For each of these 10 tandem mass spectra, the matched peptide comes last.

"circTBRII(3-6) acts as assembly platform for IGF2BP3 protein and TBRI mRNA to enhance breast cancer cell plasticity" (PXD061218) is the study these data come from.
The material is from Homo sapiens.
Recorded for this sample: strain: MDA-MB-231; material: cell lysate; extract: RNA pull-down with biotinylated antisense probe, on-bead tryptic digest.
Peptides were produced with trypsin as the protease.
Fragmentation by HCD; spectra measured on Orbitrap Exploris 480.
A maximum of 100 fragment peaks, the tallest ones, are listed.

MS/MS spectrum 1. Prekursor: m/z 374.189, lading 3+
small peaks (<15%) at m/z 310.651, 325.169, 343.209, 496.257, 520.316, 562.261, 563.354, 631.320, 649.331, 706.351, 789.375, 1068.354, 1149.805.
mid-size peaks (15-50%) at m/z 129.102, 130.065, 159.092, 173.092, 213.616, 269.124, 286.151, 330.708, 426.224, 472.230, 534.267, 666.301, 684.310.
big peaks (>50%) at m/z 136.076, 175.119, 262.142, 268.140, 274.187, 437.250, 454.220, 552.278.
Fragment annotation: 136.076 (immonium Y); 159.092 (immonium W); 175.119 (y1); 268.140 (b2-H2O); 269.124 (b2-NH3); 274.187 (y2); 286.151 (b2); 325.169 (y5^2+); 437.250 (y3); 454.220 (b3-H2O); 472.230 (b3); 496.257 (y7^2+); 534.267 (y4-H2O); 552.278 (y4); 631.320 (y5-H2O); 649.331 (y5); 666.301 (b5-H2O); 684.310 (b5)
Sequence: ERWPDYVR
Confidence: 99%
Formula: C51H73N15O14
Cleavages seen: 7 of 7
Protein match: ATP-dependent DNA/RNA helicase DHX36 (DHX36, Q9H2U1)
Location: 441-448

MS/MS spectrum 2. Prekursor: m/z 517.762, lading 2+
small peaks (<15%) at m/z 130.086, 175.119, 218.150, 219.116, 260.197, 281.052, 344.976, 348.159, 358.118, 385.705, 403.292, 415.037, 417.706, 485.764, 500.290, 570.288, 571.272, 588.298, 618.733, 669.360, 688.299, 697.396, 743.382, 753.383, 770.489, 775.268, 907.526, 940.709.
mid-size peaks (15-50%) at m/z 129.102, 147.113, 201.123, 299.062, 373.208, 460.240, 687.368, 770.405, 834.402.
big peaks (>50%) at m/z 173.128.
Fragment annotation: 129.102 (y1-H2O); 130.086 (y1-NH3); 147.113 (y1); 173.128 (a2); 201.123 (b2); 348.159 (b3); 373.208 (y3); 385.705 (y7-CH4SO^2+); 417.706 (y7^2+); 460.240 (y4); 485.764 (parent-CH4SO^2+); 570.288 (y5-H2O); 571.272 (y5-NH3); 588.298 (y5); 669.360 (y6-H2O); 687.368 (y6); 770.405 (y7-CH4SO); 834.402 (y7)
Sequence: SIM[+15.9949]VQSPEK
Confidence: 99%
Formula: C43H75N11O16S
Cleavages seen: 6 of 8
Protein match: Bifunctional 3'-5' exonuclease/ATP-dependent helicase WRN (WRN, Q14191)
Location: 1128-1136

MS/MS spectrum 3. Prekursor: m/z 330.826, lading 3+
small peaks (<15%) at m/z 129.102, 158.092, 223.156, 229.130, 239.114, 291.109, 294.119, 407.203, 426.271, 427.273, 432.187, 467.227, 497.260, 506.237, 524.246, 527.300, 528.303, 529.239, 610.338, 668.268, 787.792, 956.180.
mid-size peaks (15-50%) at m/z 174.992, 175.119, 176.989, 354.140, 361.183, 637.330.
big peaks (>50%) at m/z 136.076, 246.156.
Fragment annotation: 136.076 (immonium Y); 158.092 (y1-NH3); 175.119 (y1); 229.130 (y2-NH3); 239.114 (TH internal); 246.156 (y2); 354.140 (b3); 361.183 (y3); 467.227 (b4); 506.237 (y4-H2O); 524.246 (y4); 529.239 (HIYD internal); 637.330 (y5)
Sequence: DTHIYDAR
Confidence: 99%
Formula: C42H63N13O15
Cleavages seen: 5 of 7
Protein match: WD repeat-containing protein 76 (WDR76, Q9H967)
Location: 471-478

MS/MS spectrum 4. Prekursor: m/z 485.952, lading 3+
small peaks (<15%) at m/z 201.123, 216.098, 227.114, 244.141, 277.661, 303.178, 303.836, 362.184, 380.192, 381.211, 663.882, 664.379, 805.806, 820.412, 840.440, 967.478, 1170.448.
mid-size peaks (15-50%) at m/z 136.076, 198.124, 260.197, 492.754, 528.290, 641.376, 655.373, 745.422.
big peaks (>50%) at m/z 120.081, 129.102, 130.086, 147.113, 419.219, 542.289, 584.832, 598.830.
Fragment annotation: 120.081 (immonium F); 129.102 (y1-H2O); 130.086 (y1-NH3); 147.113 (y1); 227.114 (b2-NH3); 244.141 (b2); 260.197 (y2); 277.661 (b5^2+); 419.219 (b8^2+); 492.754 (b9^2+); 542.289 (b10^2+); 598.830 (b11^2+); 655.373 (b12^2+); 820.412 (b8-NH3); 967.478 (b9-NH3)
Sequence: SRPGRPADFVLLK
Confidence: 99%
Formula: C66H110N20O17
Cleavages seen: 7 of 12
Protein match: Misshapen-like kinase 1 (MINK1, Q8N4C8)
Location: 794-806

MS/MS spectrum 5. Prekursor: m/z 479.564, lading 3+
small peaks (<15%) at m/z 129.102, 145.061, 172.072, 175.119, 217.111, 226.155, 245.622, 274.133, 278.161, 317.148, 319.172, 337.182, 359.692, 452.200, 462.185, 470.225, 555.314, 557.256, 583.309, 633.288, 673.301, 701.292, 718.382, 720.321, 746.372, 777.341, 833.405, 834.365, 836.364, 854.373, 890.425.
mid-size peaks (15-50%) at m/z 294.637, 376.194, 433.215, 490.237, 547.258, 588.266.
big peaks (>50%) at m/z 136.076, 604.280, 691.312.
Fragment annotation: 172.072 (GGG internal); 175.119 (y1); 217.111 (y5^2+); 245.622 (y6^2+); 274.133 (y7^2+); 433.215 (y5); 490.237 (y6); 547.258 (y7); 604.280 (y8); 833.405 (b6); 890.425 (b7)
Sequence: RPEFM[+15.9949]RGGGSGGGR
Confidence: 90%
Formula: C57H93N23O19S
Cleavages seen: 5 of 13
Protein match: TATA-binding protein-associated factor 2N (TAF15, Q92804)
Location: 321-334

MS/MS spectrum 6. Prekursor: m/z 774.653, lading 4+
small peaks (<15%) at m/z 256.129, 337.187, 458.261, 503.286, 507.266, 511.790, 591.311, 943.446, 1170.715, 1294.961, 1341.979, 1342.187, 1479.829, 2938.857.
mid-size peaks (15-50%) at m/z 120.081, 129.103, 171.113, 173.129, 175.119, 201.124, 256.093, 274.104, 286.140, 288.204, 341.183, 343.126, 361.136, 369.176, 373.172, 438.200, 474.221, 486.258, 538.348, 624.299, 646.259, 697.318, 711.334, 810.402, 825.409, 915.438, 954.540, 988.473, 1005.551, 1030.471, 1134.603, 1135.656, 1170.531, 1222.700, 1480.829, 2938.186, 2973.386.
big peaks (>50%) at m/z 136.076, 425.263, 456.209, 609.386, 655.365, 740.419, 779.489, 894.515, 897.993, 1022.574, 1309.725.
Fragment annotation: 171.113 (LG internal); 173.129 (SL-CO internal); 175.119 (y1); 201.124 (SL internal); 256.093 (b3-H2O); 256.129 (SPA internal); 274.104 (b3); 286.140 (DLG internal); 288.204 (y2); 361.136 (GSDT internal); 369.176 (b4-H2O); 373.172 (SDLG internal); 425.263 (y3); 456.209 (b5-H2O); 474.221 (b5); 511.790 (y9^2+); 538.348 (y4); 609.386 (y5); 624.299 (b7-H2O); 655.365 (y12^2+); 711.334 (b8-H2O); 740.419 (y14^2+); 779.489 (y7); 810.402 (b9-H2O); 894.515 (y8); 897.993 (y17^2+); 954.540 (y18^2+); 1005.551 (y9-NH3); 1022.574 (y9); 1134.603 (y22^2+); 1135.656 (y10); 1170.531 (b13-H2O); 1222.700 (y11); 1309.725 (y12); 1479.829 (y14); 1480.829 (y14 isotope)
Sequence: EGSLSPASVGSDTLSDLGISSLQDGLALHIR
Confidence: 99%
Formula: C131H219N37O49
Cleavages seen: 17 of 30
Protein match: Acetyl-CoA carboxylase 1 (ACACA, Q13085)
Location: 46-76

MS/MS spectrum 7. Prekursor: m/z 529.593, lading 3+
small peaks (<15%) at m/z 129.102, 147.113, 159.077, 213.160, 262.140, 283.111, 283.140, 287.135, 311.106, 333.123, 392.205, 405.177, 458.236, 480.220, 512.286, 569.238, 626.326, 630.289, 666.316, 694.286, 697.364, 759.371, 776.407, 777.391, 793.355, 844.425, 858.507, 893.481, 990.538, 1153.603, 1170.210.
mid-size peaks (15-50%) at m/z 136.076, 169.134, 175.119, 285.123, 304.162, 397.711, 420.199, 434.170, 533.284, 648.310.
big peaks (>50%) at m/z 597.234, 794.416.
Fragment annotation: 129.102 (y1-H2O); 136.076 (immonium Y); 147.113 (y1); 159.077 (b2); 262.140 (y2); 283.111 (M[+15.9949]Y-CO internal); 283.140 (PAN internal); 287.135 (b3); 311.106 (M[+15.9949]Y internal); 333.123 (GQM[+15.9949] internal); 397.711 (y7^2+); 420.199 (PANH internal); 434.170 (b4); 480.220 (NHLD internal); 512.286 (y4); 533.284 (PANHL internal); 569.238 (a5); 597.234 (b5); 626.326 (y5); 630.289 (b6-CH4SO); 648.310 (PANHLD internal); 694.286 (b6); 697.364 (y6); 776.407 (y7-H2O); 777.391 (y7-NH3); 793.355 (b7); 794.416 (y7); 893.481 (y8); 990.538 (y9); 1153.603 (y10)
Sequence: TGQM[+15.9949]YPVPANHLDK
Confidence: 99%
Formula: C69H107N19O22S
Cleavages seen: 11 of 13
Protein match: DNA replication ATP-dependent helicase/nuclease DNA2 (DNA2, P51530)
Location: 338-351

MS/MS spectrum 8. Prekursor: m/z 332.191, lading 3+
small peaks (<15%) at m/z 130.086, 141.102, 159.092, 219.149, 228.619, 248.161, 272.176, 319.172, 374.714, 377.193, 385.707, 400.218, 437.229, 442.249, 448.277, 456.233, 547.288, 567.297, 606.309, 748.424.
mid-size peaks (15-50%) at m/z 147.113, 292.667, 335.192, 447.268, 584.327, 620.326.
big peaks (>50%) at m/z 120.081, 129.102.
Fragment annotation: 120.081 (immonium F); 129.102 (y1-H2O); 130.086 (y1-NH3); 147.113 (y1); 219.149 (a2); 248.161 (y2); 335.192 (y3); 374.714 (y7^2+); 400.218 (VKGD internal); 448.277 (y4); 547.288 (b5); 620.326 (y6); 748.424 (y7)
Sequence: FVKGDISTK
Confidence: 99%
Formula: C45H75N11O14
Cleavages seen: 6 of 8
Protein match: Propionyl-CoA carboxylase alpha chain, mitochondrial (PCCA, P05165)
Location: 494-502

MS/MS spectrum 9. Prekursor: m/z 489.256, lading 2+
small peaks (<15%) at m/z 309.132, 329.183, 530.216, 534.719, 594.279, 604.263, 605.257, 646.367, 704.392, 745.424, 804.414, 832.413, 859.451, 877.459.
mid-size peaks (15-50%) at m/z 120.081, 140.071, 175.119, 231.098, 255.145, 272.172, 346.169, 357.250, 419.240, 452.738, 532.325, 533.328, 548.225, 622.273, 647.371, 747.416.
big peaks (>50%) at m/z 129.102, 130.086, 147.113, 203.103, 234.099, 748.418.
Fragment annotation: 120.081 (immonium F); 175.119 (y1); 203.103 (a2); 231.098 (b2); 255.145 (y2-NH3); 272.172 (y2); 329.183 (TNI internal); 419.240 (y3); 532.325 (y4); 646.367 (y5); 747.416 (y6)
Sequence: TETNIFPR
Confidence: 99%
Formula: C43H68N12O14
Cleavages seen: 6 of 7
Protein match: DNA topoisomerase 3-alpha (TOP3A, Q13472)
Location: 365-372

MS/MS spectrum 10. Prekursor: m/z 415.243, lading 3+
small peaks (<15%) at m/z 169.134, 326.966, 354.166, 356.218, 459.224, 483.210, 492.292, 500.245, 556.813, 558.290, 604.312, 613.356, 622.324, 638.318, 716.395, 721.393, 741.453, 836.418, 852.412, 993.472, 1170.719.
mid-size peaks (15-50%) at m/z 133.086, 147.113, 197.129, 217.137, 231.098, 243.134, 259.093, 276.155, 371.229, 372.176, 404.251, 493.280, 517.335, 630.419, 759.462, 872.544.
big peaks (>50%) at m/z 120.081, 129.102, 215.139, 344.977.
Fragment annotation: 129.102 (y1-H2O); 147.113 (y1); 215.139 (a2); 231.098 (EE-CO internal); 243.134 (b2); 259.093 (EE internal); 276.155 (y2); 354.166 (b3-H2O); 356.218 (IEI internal); 371.229 (y6-H2O^2+); 372.176 (b3); 404.251 (y3); 492.292 (y8-H2O^2+); 517.335 (y4); 556.813 (y9-H2O^2+); 630.419 (y5); 741.453 (y6-H2O); 759.462 (y6); 872.544 (y7)
Sequence: LEEIEIIKEK
Confidence: 99%
Formula: C56H98N12O19
Cleavages seen: 8 of 9
Protein match: NFX1-type zinc finger-containing protein 1 (ZNFX1, Q9P2E3)
Location: 1640-1649